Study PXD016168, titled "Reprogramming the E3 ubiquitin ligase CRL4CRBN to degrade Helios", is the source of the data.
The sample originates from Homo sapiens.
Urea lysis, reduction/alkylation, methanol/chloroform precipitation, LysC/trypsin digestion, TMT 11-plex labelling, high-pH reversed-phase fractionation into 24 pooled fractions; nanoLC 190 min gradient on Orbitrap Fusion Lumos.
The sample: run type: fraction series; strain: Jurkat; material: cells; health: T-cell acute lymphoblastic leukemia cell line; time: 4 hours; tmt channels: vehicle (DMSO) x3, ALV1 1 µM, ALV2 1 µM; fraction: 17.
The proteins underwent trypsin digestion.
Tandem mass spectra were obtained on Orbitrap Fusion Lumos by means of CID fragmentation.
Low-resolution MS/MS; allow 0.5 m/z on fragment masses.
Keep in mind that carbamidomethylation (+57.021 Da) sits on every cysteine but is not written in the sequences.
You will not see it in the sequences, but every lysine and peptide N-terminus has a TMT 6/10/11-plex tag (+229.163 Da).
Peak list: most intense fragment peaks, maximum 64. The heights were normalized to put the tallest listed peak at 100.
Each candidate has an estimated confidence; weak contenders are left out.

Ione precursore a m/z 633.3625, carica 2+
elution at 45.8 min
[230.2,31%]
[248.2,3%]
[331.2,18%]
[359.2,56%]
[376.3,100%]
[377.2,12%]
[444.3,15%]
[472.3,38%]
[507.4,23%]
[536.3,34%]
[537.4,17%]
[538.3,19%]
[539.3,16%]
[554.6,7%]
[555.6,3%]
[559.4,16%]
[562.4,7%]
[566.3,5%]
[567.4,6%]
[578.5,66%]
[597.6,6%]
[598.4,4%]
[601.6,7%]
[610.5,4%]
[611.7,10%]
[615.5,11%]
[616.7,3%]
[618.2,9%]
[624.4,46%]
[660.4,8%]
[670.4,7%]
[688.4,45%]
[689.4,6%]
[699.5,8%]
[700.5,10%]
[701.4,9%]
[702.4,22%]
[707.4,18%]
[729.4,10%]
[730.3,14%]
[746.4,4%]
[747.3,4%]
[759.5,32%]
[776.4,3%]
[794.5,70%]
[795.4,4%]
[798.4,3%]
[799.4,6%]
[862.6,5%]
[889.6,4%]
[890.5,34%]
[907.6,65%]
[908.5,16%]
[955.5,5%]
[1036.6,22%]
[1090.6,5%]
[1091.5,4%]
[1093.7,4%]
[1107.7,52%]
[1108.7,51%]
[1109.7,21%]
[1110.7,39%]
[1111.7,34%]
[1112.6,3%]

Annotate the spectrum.
  376.3 y1 +K
  507.4 y2 +M
  578.5 y3 +A
  707.4 y4 +E
  794.5 y5 +S
  907.6 y6 +I
  359.2 b1 +E
  472.3 b2 +I
  559.4 b3 +S
  688.4 b4 +E
  759.5 b5 +A
  890.5 b6 +M
  776.4 y5-H2O
  889.6 y6-H2O
  670.4 b4-H2O
  331.2 a1
  444.3 a2
  660.4 a4
  862.6 a6
  624.4 prec-H2O++
  377.2 y1 13C
  795.4 y5 13C
  908.5 y6 13C

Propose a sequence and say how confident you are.
EISEAMK
Match confidence: 0.99

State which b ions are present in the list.
b1, b2, b3, b4, b5 and b6.

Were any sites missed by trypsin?
None.

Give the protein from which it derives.
Kinetochore-associated protein NSL1 homolog (NSL1, Q96IY1), residues 183 to 189.

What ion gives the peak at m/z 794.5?
Ion: y5. m/z: 794.5. Corresponds to the last 5 residues (SEAMK), charge 1+.